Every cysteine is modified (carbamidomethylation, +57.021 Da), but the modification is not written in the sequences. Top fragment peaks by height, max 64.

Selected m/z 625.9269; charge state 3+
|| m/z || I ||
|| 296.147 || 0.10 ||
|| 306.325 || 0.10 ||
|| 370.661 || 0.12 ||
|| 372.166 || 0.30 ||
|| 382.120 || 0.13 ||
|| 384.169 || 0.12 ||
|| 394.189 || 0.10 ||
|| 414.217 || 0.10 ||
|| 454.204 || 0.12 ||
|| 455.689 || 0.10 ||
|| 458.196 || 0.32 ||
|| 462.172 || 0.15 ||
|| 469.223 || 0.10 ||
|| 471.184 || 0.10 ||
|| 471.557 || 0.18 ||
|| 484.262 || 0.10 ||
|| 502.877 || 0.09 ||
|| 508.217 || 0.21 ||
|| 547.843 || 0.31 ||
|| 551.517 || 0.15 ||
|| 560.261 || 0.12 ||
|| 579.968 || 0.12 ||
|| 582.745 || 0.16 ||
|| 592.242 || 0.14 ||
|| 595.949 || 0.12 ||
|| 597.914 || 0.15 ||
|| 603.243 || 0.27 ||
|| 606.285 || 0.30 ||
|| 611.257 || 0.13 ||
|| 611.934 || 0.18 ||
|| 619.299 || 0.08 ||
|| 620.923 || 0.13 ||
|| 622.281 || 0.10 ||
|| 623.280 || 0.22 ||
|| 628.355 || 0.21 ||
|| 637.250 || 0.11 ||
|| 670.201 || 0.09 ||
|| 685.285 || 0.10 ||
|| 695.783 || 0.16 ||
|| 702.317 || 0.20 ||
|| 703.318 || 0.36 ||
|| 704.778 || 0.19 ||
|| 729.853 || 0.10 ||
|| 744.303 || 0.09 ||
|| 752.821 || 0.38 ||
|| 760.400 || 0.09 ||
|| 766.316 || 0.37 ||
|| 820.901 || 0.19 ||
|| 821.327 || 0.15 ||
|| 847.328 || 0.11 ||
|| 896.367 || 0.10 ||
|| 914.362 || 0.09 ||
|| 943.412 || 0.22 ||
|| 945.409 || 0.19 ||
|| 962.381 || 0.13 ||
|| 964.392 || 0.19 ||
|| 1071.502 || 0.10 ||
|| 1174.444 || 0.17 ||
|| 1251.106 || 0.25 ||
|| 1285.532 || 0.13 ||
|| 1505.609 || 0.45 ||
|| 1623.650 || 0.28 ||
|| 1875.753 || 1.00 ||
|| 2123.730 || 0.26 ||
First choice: AYHPHCFTCVMCHR
Match probability: 0.99
Calculated monoisotopic mass: 1874.7586 Da
Error: +0.2 ppm
Share of listed intensity explained: 32%
Bonds covered: 7 of 13
Protein match: Lipoma-preferred partner (LPP, Q93052)
Organism: Homo sapiens
Residues whose order the peaks leave open: A1-Y2, F7-C9, M11-R14
Ions assigned: 372.17 -> b3 | 469.22 -> b4 | 603.24 -> y4 | 606.29 -> b5 | 685.29 -> y5-NH3 | 702.32 -> y5 | 744.30 -> y11-NH3^2 | 752.82 -> y11^2 | 766.32 -> b6 | 821.33 -> y12^2 | 1174.44 -> b9 | 1623.65 -> y12-H2O | 1875.75 -> prec

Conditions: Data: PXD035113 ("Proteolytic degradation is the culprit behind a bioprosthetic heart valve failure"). Source species: Homo sapiens. Peptides were produced with trypsin as the protease. The instrument in this experiment was maXis.